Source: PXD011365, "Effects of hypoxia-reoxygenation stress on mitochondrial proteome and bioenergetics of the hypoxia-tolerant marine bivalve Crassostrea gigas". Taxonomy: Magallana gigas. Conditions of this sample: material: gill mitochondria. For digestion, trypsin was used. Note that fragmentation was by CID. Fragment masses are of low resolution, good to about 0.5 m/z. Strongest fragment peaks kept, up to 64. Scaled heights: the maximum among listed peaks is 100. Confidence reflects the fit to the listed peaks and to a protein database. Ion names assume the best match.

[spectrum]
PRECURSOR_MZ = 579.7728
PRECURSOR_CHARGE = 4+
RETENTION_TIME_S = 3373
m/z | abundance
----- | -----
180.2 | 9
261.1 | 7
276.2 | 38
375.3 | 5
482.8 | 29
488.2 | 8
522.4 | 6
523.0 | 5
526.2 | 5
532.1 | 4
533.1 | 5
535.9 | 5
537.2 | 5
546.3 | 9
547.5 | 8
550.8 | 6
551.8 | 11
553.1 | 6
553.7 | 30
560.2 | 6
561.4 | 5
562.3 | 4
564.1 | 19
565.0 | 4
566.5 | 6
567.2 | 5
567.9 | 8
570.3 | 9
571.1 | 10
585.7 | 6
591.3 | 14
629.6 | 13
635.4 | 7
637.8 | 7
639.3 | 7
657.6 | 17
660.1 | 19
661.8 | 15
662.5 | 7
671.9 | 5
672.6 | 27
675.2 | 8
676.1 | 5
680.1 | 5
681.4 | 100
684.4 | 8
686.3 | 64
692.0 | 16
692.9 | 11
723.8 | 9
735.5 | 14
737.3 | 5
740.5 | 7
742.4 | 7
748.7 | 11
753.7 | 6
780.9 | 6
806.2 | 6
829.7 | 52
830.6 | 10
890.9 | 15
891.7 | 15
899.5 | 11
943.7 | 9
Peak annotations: 261.1 is b2, 276.2 is y2, 482.8 is y13(3+), 546.3 is b5, 553.7 is y15(3+), 591.3 is y16(3+), 629.6 is y17(3+), 639.3 is y5, 681.4 is b19(3+), 686.3 is y19(3+), 723.8 is y13(2+), 737.3 is b14(2+), 780.9 is y14(2+), 829.7 is y15(2+), 943.7 is y17(2+)
Peptide candidates:
#1 IM[Oxidation]GLDLPDGGHLTHGFM[Oxidation]TDTR - confident, 98%
Mods: oxidation on M2 and oxidation on M17
Formula: C98H154N28O33S2
Calculated monoisotopic mass: 2315.0675 Da
Matched intensity: 48%